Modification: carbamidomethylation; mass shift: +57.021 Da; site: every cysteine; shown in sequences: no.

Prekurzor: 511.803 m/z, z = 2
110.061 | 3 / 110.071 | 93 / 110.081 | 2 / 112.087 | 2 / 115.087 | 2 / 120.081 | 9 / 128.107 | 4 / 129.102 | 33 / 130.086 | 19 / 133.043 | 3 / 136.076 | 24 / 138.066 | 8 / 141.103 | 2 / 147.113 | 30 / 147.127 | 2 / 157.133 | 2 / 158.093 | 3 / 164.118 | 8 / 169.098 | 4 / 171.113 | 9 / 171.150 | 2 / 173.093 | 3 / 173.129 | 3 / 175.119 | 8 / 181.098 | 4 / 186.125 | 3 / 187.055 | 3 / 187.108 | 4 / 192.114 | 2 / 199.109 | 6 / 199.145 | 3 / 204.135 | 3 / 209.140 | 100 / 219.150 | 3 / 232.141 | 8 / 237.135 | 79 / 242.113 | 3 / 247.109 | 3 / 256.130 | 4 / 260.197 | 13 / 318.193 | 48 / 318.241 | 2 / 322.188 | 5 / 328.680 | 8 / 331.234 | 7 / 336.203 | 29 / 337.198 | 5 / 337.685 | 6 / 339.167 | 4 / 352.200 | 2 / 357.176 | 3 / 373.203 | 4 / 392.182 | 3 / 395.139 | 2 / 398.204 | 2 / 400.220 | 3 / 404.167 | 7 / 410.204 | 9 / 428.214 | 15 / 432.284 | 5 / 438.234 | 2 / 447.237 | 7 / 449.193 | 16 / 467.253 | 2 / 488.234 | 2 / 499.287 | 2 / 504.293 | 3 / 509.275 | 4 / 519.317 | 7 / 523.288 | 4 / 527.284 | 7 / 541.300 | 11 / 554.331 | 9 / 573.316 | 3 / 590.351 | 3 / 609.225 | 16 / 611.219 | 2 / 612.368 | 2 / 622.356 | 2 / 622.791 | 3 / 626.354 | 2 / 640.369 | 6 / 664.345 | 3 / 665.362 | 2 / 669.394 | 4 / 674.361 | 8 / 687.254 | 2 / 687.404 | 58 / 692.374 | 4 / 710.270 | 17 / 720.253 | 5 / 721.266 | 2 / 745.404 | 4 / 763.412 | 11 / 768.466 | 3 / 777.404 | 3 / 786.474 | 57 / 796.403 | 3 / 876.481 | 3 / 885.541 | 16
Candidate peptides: {"HVVPASTALK": 0.99}
Modified residues: none; Chemical formula: C46H79N13O13; Explained intensity: 69%; Backbone bonds with an ion: 9 of 9; Residues the ladder does not order: none
Ion assignments: 110.071: imm H; 129.102: y1-H2O+; 130.086: y1-NH3+; 141.103: internal PA-CO; 147.113: y1+; 169.098: internal PA; 171.150: internal VV-CO; 173.093: internal TA; 199.145: internal VV; 209.140: a2+; 237.135: b2+; 256.130: internal PAS; 260.197: y2+; 318.193: b3-H2O+; 331.234: y3+; 336.203: b3+; 337.685: b7-H2O++; 357.176: internal PAST; 373.203: b8-H2O++; 428.214: internal PASTA; 432.284: y4+; 504.293: b5+; 519.317: y5+; 541.300: internal PASTAL; 573.316: b6-H2O+; 590.351: y6+; 669.394: y7-H2O+; 674.361: b7-H2O+; 687.404: y7+; 692.374: b7+; 745.404: b8-H2O+; 763.412: b8+; 768.466: y8-H2O+; 786.474: y8+; 885.541: y9+

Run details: The sample was prepared from Bombyx mori. Experimental condition: material: whole animal; time: egg, freshly laid (white); stage: egg. The peptides result from digestion with trypsin. Instrument and fragmentation method: Orbitrap Exploris 480, HCD.